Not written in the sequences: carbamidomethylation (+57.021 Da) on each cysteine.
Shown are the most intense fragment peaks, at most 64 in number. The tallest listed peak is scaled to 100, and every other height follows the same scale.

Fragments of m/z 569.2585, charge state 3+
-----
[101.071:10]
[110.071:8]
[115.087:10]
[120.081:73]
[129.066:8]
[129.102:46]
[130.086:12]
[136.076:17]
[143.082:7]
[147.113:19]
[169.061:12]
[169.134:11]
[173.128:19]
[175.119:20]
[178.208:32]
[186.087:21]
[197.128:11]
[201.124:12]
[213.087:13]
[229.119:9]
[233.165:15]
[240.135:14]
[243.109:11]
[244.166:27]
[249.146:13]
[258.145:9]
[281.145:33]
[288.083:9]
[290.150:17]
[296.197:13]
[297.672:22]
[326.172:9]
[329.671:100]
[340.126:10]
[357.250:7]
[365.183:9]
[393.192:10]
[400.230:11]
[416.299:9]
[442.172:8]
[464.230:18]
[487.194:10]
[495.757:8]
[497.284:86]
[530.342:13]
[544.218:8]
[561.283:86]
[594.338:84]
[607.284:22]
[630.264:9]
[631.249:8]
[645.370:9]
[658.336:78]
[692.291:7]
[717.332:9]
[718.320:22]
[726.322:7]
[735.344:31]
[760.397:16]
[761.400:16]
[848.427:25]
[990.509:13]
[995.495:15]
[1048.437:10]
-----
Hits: unknown
Measured neutral mass: 1704.754 Da

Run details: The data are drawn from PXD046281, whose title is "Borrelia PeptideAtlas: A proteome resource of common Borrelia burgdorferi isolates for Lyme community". Origin (species): Borreliella burgdorferi. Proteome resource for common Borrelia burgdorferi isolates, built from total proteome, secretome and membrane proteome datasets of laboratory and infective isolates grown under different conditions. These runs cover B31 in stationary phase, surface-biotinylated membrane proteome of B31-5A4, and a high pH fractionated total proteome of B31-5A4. Sample details: run type: fraction series; strain: B31-5A4; extract: total proteome, high pH reversed-phase fractionation; fraction: fraction 11.